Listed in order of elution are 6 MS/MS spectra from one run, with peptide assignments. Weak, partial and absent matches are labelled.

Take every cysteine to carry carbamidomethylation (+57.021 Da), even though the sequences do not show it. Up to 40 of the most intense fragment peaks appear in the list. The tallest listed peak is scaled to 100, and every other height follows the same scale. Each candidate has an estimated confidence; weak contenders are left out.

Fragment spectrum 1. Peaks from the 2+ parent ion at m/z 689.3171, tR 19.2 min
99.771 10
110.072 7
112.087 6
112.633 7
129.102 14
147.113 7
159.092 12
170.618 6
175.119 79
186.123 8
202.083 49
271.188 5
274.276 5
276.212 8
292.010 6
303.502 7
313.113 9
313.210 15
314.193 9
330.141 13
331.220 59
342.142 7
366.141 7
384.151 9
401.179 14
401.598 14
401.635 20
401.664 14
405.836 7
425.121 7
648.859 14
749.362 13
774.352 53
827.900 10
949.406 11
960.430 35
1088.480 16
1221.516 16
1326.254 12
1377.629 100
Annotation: {"y1": 175.119, "y2": 331.220, "b2": 202.083, "b4": 330.141, "b5": 401.179, "y2-H2O": 313.210, "y2-NH3": 314.193, "y7-NH3": 774.352, "y8-NH3": 960.430, "y10-NH3": 1088.480, "b4-NH3": 313.113, "b5-NH3": 384.151, "prec": 1377.629, "Imm-R-NH3": 112.087, "Imm-W": 159.092}
Candidate: SNAGAWGSNSDRR (prob. 90%)
Chemical formula: C54H84N22O21
Explained intensity: 66%
Source protein: Eukaryotic translation initiation factor 3 subunit D (A0A5K4F2J9)
Protein positions: 180-192
Species: Schistosoma mansoni

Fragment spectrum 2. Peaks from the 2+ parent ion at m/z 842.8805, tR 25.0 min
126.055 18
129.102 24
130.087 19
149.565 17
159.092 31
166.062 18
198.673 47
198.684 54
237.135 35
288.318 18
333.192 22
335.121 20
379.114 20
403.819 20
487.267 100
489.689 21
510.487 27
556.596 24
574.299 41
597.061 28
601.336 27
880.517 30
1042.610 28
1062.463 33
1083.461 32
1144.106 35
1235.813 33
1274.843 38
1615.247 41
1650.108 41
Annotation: {"y2": 333.192, "y4": 487.267, "y5": 574.299, "b2": 237.135, "y1-H2O": 129.102, "y1-NH3": 130.087, "Imm-W": 159.092}
Candidate: VHCDDRDNVSPGWK (prob. 90%)
Chemical formula: C70H105N23O24S
Explained intensity: 29%
Source protein: Proline--tRNA ligase (A0A3Q0KMZ1)
Protein positions: 1165-1178
Species: Schistosoma mansoni

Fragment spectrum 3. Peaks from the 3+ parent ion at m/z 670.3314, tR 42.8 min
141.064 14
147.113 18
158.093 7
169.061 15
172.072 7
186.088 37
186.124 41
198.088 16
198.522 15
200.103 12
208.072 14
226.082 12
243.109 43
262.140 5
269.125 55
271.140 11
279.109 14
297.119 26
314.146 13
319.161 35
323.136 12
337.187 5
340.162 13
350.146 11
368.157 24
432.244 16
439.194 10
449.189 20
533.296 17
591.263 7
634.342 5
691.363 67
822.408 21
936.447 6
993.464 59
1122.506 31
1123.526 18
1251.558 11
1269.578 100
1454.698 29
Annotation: {"y1": 147.113, "y2": 262.140, "y3": 319.161, "y4": 432.244, "y5": 533.296, "y6": 634.342, "y7": 691.363, "y8": 822.408, "y9": 936.447, "y10": 993.464, "y11": 1122.506, "y12": 1269.578, "y14": 1454.698, "b2": 186.088, "b3": 243.109, "b4": 314.146, "y12-H2O": 1251.558, "b2-NH3": 169.061, "b3-NH3": 226.082, "b4-NH3": 297.119, "b5-NH3": 368.157, "b6-NH3": 439.194, "a2": 158.093, "internal NG": 172.072, "internal GK": 186.124, "internal GAA": 200.103, "internal GAAA": 271.140}
Candidate: ANGAAAVGKFEGNMGTTLGDK (prob. 99%)
Chemical formula: C84H137N25O30S
Explained intensity: 76%
Source protein: Fructose-bisphosphate aldolase (P53442)
Protein positions: 334-354
Species: Schistosoma mansoni

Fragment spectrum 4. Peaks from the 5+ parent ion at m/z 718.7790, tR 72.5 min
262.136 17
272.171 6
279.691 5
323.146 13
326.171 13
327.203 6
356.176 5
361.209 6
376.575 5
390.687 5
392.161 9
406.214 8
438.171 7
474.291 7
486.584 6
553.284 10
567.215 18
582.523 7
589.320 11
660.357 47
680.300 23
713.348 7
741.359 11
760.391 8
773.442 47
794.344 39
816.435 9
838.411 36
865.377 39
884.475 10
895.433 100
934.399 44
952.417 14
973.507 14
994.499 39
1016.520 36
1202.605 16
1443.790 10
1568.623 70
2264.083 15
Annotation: {"y3": 406.214, "y4": 553.284, "y6": 741.359, "y7": 838.411, "y8": 895.433, "y9": 994.499, "b13^2": 816.435, "internal PEV": 326.171, "internal VLN": 327.203}
Candidate: KSYPHVVRWYTTIANQPEVLNVVGPSTFCVK (prob. 60%)

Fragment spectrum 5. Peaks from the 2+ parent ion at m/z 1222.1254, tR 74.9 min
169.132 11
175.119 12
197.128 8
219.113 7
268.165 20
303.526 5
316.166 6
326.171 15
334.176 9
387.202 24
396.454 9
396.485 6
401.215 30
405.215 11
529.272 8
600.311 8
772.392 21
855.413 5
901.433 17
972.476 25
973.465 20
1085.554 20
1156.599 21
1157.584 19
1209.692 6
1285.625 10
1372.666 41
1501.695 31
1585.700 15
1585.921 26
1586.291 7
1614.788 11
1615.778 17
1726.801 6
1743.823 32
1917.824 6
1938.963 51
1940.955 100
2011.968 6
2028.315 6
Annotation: {"y1": 175.119, "y3": 401.215, "y4": 529.272, "y5": 600.311, "y7": 772.392, "y8": 901.433, "y9": 972.476, "y10": 1085.554, "y11": 1156.599, "y12": 1285.625, "y13": 1372.666, "y14": 1501.695, "y15": 1614.788, "y16": 1743.823, "y16-NH3": 1726.801, "b3-H2O": 268.165, "internal PV-CO": 169.132, "internal PV": 197.128, "internal FA": 219.113, "internal FAP": 316.166, "internal PVE": 326.171, "internal SVF": 334.176, "internal SVFA": 405.215}
Candidate: VSVFAPVELESEALAETAAQPER (prob. 99%)
Chemical formula: C107H171N27O38
Explained intensity: 53%

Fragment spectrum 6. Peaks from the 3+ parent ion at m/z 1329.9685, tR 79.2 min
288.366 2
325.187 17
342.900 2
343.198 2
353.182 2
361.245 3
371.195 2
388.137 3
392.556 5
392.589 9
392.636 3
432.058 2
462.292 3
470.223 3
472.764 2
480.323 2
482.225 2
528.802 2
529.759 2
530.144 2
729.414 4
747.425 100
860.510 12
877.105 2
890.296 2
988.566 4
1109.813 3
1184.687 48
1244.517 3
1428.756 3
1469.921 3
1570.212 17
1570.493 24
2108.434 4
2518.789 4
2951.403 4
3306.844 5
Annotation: {"y3": 361.245, "y4": 462.292, "y7": 747.425, "y8": 860.510, "y9": 988.566, "y11": 1184.687, "y13": 1428.756, "b4": 371.195, "b11": 1244.517, "y7-H2O": 729.414, "b4-H2O": 353.182, "b5-H2O": 482.225, "a4": 343.198, "internal PVQ": 325.187, "internal EEE": 388.137}
Candidate: EAGIEEEEEEVIEKEIMNLDTEDEPVQIPSTTTLK (prob. 90%)
Chemical formula: C169H275N39O69S
Explained intensity: 67%

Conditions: The material is from Schistosoma mansoni. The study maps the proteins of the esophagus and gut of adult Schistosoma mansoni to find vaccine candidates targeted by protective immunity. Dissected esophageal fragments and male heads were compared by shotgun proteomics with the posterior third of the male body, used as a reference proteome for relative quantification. The sample: material: esophageal fragment; time: adult, 45 days after mouse infection. Proteins were digested with trypsin.